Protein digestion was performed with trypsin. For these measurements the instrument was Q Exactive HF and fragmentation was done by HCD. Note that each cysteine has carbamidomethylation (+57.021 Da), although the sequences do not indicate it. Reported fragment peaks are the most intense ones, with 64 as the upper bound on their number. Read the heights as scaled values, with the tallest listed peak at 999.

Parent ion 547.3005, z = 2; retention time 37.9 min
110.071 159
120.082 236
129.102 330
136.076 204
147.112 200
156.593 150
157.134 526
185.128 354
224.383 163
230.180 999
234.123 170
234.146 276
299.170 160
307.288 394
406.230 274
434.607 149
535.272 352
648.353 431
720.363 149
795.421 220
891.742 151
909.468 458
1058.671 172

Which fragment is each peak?
147.112 -> y1; 234.146 -> y2; 406.230 -> y4; 535.272 -> y5; 648.353 -> y6; 795.421 -> y7; 909.468 -> y8; 185.128 -> b2; 299.170 -> b3; 129.102 -> y1-H2O; 157.134 -> a2; 120.082 -> immonium F

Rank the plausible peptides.
LANFIETASK (0.99)

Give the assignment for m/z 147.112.
The signal at m/z 147.112 is annotated y1: the last residue (K), charge 1+.

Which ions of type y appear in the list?
y1, y2, y4, y5, y6, y7 and y8.